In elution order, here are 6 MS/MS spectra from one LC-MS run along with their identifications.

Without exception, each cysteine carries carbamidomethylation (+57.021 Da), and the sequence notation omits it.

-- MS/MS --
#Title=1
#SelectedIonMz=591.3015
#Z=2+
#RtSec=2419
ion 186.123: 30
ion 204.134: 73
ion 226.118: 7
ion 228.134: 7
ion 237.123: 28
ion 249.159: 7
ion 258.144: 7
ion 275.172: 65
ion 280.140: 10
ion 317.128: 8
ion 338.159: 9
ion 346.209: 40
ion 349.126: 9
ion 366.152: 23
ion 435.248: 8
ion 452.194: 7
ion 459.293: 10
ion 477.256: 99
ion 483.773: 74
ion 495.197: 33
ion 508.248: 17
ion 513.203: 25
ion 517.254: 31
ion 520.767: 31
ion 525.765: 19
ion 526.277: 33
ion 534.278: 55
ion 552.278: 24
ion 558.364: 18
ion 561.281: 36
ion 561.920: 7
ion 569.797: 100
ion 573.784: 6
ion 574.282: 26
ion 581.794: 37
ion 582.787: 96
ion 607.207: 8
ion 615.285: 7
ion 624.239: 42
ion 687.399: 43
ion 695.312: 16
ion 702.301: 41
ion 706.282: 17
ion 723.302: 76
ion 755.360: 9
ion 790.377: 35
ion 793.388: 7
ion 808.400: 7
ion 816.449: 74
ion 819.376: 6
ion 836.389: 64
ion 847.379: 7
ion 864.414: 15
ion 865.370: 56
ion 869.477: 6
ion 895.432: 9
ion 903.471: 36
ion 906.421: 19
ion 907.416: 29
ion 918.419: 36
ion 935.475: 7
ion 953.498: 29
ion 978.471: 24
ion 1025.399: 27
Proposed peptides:
1. [Carbamyl]-ANHEEVLAAGK | 0.99
Precursor mass error: +4.1 ppm; Explained intensity: 55%; Protein's organism: Homo sapiens; Residues the ladder does not order: G10-K11
Fragment matches:
ion	m/z
y2-18	186.123
y2	204.134
y3-17	258.144
y3	275.172
a3	338.159
y4	346.209
b3-17	349.126
b3	366.152
y5	459.293
y9^2+	477.256
b4	495.197
y10-17^2+	525.765
y10^2+	534.278
y6	558.364
precursor-17^2+	582.787
b5-17	607.207
b5	624.239
y7	687.399
a6	695.312
b6-17	706.282
b6	723.302
a7	808.400
y8	816.449
b7-17	819.376
b7	836.389
b8	907.416
y9	953.498
b9	978.471

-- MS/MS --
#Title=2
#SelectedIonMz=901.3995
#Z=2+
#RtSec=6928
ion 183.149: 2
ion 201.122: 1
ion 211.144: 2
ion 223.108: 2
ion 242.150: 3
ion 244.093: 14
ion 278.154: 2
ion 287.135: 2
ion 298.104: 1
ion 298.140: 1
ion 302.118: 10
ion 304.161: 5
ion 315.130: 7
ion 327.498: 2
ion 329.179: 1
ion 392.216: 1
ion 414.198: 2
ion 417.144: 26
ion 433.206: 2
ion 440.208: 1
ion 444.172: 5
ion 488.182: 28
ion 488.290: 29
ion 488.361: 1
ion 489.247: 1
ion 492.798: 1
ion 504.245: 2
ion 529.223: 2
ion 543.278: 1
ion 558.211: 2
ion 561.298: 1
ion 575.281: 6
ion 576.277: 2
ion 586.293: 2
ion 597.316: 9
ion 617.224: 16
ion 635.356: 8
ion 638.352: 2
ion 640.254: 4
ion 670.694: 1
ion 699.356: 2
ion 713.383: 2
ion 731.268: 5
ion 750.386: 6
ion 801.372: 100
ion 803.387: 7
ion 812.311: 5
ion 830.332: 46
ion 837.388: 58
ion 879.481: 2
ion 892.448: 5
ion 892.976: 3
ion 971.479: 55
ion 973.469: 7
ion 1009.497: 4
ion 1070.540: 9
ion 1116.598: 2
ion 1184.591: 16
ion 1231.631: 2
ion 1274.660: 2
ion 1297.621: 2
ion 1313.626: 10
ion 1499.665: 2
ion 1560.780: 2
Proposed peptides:
1. [Carbamyl]-MQDAENVAVPEAAEER | 0.99
Precursor mass error: -5.8 ppm; Explained intensity: 39%; Protein's organism: Homo sapiens; Residues the ladder does not order: M1-A4, A8-V9, P10-E11, E15-R16
Fragment matches:
ion	m/z
y2-17	287.135
int(PEA)	298.140
y2	304.161
int(QDA)	315.130
int(AENV)	414.198
y3	433.206
int(QDAE)	444.172
y4	504.245
y5	575.281
y7	801.372
y9	971.479
y10	1070.540
y11	1184.591
y12	1313.626

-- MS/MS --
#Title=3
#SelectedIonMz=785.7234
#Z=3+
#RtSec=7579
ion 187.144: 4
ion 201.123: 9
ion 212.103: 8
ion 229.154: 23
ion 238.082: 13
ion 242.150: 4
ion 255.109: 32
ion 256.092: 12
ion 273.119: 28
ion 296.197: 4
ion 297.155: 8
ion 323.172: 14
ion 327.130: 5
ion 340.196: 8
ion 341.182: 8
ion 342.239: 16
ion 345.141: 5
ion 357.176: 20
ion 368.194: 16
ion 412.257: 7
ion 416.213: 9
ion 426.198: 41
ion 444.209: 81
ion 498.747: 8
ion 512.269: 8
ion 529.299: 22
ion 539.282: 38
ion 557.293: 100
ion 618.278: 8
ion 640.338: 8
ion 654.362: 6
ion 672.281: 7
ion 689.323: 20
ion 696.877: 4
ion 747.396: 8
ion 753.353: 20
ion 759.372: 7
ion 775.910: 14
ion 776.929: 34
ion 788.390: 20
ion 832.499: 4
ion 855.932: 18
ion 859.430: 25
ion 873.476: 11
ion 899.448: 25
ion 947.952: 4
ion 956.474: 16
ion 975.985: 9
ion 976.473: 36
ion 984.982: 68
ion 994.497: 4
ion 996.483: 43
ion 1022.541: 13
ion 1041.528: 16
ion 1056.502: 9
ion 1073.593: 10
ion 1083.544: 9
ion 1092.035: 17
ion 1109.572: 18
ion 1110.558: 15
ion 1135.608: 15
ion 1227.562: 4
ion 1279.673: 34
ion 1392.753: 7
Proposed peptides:
1. [Carbamyl]-QTIGNSCGTIGLIHAVANNQDK via the M+1 peak | 0.90
Explained intensity: 50%; Protein's organism: Homo sapiens; Residues the ladder does not order: G11-L12, N18-K22
Fragment matches:
ion	m/z
int(AVA)	242.150
b2-18	255.109
b2-17	256.092
b2	273.119
b3-18	368.194
b4-17	426.198
y9^2+	498.747
y5	618.278
y12^2+	640.338
y6	689.323
y13^2+	696.877
y14^2+	747.396
y15^2+	775.910
y7	788.390
y16^2+	855.932
y8	859.430
y17^2+	899.448
y18-17^2+	947.952
y18^2+	956.474
y19-18^2+	975.985
y19-17^2+	976.473
y19^2+	984.982
y9	996.483
y20^2+	1041.528
y21-17^2+	1083.544
y21^2+	1092.035
y10	1109.572
b12-18	1227.562
y12	1279.673
y13	1392.753

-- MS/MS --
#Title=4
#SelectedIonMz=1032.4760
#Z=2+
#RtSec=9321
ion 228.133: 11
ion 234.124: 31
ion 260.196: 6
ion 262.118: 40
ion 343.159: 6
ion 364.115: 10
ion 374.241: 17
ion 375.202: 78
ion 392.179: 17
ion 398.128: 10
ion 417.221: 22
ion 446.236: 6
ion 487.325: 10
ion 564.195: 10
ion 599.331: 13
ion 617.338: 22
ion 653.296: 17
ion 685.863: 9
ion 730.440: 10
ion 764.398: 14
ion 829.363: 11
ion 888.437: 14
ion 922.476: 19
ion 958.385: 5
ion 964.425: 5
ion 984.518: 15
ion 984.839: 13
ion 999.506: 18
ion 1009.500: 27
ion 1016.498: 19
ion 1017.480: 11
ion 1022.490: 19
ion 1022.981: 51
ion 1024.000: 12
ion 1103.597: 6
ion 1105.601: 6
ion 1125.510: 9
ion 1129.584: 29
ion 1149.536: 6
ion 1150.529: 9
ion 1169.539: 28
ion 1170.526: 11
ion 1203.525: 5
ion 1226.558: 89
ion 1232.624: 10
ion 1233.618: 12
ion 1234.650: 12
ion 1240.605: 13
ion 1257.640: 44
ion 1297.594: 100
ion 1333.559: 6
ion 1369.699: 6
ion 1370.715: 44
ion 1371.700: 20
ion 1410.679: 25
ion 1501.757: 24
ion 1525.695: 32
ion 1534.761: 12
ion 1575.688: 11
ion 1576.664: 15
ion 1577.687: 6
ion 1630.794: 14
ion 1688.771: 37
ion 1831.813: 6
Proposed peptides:
1. NFLYDIAGCSGTFTVQNR via the M+1 peak | 0.90
Explained intensity: 54%; Protein's organism: Homo sapiens; Residues the ladder does not order: N1-F2, G11-T12, T14-V15, Q16-R18
Fragment matches:
ion	m/z
int(VQ)	228.133
a2	234.124
b2	262.118
b3	375.202
int(LYD)	392.179
y3	417.221
y5-18	599.331
y5	617.338
b5	653.296
y6	764.398
y8	922.476
y9	1009.500
precursor-18^2+	1022.981
y10	1169.539
y11	1226.558
y12	1297.594
y13	1410.679
y14	1525.695
y15	1688.771

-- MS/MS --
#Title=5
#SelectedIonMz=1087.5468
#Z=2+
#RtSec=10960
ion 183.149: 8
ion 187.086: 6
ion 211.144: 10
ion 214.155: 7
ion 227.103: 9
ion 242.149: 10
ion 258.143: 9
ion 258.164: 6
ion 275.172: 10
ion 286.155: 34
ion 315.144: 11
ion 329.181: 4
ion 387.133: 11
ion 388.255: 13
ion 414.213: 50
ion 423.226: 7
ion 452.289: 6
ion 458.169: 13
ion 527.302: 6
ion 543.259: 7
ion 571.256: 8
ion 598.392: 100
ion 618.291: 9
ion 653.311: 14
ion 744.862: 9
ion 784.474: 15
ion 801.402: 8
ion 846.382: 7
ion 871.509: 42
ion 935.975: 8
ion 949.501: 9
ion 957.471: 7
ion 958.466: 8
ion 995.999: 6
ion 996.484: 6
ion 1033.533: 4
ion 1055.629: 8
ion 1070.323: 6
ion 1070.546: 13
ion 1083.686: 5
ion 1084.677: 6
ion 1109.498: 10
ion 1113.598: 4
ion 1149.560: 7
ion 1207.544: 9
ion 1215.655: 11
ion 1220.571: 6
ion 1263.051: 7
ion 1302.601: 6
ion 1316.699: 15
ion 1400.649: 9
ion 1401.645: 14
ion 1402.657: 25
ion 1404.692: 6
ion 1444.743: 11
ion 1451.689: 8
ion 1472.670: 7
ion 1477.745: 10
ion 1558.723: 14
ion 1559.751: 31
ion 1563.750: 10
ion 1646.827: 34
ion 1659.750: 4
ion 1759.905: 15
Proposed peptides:
1. VWQISDQTCAISWPLLQK via the M+1 peak | 0.90
Explained intensity: 58%; Protein's organism: Homo sapiens; Residues the ladder does not order: V1-W2, S5-D6, A10-I11, P14-L15, Q17-K18
Fragment matches:
ion	m/z
int(PL-28)	183.149
int(PL)	211.144
int(QI-28)	214.155
int(QI)	242.149
y2-17	258.143
a2	258.164
y2	275.172
b2	286.155
int(WQ)	315.144
int(QIS)	329.181
y3	388.255
b3	414.213
int(PLLQ)	452.289
b4	527.302
y5	598.392
y6	784.474
y7	871.509
y16-17^2+	935.975
b8	958.466
y9	1055.629
y10	1215.655
b11	1302.601
y11	1316.699
y12	1444.743
b13-17	1558.723
y14	1646.827
y15	1759.905

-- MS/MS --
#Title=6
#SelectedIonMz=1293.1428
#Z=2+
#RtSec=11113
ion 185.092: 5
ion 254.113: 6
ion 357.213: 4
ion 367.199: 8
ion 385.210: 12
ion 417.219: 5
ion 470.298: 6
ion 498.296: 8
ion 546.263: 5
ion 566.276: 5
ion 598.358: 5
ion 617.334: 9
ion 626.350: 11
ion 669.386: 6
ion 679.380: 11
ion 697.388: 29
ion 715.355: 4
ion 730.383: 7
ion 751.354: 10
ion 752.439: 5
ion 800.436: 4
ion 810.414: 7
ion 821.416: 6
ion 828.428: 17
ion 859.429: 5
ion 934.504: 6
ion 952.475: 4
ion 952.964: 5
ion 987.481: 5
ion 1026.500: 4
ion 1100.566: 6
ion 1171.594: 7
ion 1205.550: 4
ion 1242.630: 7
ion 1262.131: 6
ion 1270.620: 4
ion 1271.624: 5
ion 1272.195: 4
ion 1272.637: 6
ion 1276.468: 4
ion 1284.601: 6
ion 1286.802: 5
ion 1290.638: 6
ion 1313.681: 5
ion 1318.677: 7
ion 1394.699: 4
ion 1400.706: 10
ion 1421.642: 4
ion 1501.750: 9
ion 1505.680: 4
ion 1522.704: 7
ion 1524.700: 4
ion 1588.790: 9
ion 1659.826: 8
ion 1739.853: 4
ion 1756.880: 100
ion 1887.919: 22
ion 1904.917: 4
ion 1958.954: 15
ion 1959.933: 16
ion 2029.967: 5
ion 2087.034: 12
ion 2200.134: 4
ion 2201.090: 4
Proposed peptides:
1. PSSLLGAAMPASTSAAALQEALENAGR via the M+1 peak | 0.90
Explained intensity: 71%; Protein's organism: Homo sapiens; Residues the ladder does not order: P1-S2, S3-L4, G6-A7, A21-L22, N24-R27
Fragment matches:
ion	m/z
b2	185.092
b3-18	254.113
a4	357.213
b4-18	367.199
b4	385.210
y4	417.219
a5	470.298
b5	498.296
y5	546.263
a7	598.358
b7	626.350
b8-18	679.380
b8	697.388
y7	730.383
a9	800.436
b9-18	810.414
y17-18^2+	821.416
b9	828.428
y8	859.429
y9	987.481
y10	1100.566
y11	1171.594
y12	1242.630
b14	1271.624
b14 iso1	1272.637
y13	1313.681
y14	1400.706
y15	1501.750
y16	1588.790
y17	1659.826
y18-17	1739.853
y18	1756.880
y19	1887.919
y20	1958.954
y22	2087.034

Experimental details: The sample was sourced from Homo sapiens. Recorded for this sample: material: cell lysate tryptic digest; method: 1D RP UHPLC-MS/MS, 240 min gradient. Peptides were produced with trypsin as the protease. How were the ions fragmented? By HCD.